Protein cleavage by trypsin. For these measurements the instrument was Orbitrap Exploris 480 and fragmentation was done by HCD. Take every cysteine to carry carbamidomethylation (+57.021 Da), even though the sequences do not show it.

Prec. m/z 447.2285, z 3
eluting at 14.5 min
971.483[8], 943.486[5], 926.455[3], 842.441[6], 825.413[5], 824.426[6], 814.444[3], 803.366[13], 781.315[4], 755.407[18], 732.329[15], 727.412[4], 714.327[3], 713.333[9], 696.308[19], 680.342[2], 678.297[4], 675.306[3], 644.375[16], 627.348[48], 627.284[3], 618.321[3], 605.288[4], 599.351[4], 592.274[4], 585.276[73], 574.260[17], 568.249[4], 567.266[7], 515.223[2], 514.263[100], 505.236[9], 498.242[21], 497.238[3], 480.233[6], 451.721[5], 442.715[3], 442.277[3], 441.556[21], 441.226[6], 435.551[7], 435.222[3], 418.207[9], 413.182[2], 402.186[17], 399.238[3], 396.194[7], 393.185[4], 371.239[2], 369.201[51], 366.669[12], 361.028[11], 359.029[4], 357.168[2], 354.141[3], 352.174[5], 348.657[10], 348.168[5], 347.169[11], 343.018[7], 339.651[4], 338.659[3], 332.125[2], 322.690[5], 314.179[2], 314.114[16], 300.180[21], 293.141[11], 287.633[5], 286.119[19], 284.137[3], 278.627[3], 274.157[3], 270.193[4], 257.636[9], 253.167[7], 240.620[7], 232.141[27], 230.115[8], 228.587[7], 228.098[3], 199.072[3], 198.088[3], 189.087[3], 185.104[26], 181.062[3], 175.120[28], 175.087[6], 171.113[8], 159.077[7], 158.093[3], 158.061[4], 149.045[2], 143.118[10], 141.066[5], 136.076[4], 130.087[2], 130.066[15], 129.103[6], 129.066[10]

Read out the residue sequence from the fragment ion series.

The precursor appears at m/z 447.2285 with charge 3+; its neutral mass is 1338.664 Da.

y ions, from the C-terminus, starting at water plus a proton (19.018):
y1 175.120: +156.102 = R
y2 232.141: +57.021 = G
y3 369.201: +137.060 = H
y4 498.242: +129.041 = E
y5 585.276: +87.034 = S
y6 713.333: +128.057 = Q
Going from the last y ion to the whole peptide (MH+): 626.34 = unidentified residues

The b series goes from the N-terminus, and its starting value is a proton (1.007):
b2 270.193: +269.186 = a gap (could be L/I + R, in either order)
b3 399.238: +129.045 = E
b4 514.263: +115.025 = D
b5 627.348: +113.085 = L/I
b6 755.407: +128.059 = Q
b7 842.441: +87.034 = S
b8 971.483: +129.042 = E
Spacing between the final b ion and MH+ minus water: 350.18 = unidentified residues

These singly charged ions give only part of the sequence: {269.186}EDLQSEHGR. L = Leu or Ile.

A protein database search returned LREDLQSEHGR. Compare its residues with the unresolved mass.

269.186: LR, 269.185 by calculation
Its calculated mass is 1338.664 Da, and the precursor gives 1338.664.

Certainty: 0.99
Annotation:
| m/z | ion |
|---|---|
| 158.093 | y1-17 |
| 175.120 | y1 |
| 185.104 | y3(2+) |
| 232.141 | y2 |
| 240.620 | y4-18(2+) |
| 253.167 | b2-17 |
| 257.636 | b4(2+) |
| 270.193 | b2 |
| 284.137 | y5-18(2+) |
| 293.141 | y5(2+) |
| 314.179 | b5(2+) |
| 348.168 | y6-18(2+) |
| 348.657 | y6-17(2+) |
| 352.174 | y3-17 |
| 354.141 | SEH internal |
| 357.168 | y6(2+) |
| 369.201 | y3 |
| 371.239 | a3 |
| 399.238 | b3 |
| 441.226 | parent-18(3+) |
| 441.556 | parent-17(3+) |
| 480.233 | y4-18 |
| 497.238 | b4-17 |
| 498.242 | y4 |
| 514.263 | b4 |
| 567.266 | y5-18 |
| 568.249 | y5-17 |
| 585.276 | y5 |
| 599.351 | a5 |
| 605.288 | y10-17(2+) |
| 627.348 | b5 |
| 696.308 | y6-17 |
| 713.333 | y6 |
| 727.412 | a6 |
| 755.407 | b6 |
| 814.444 | a7 |
| 824.426 | b7-18 |
| 825.413 | b7-17 |
| 842.441 | b7 |
| 943.486 | a8 |
| 971.483 | b8 |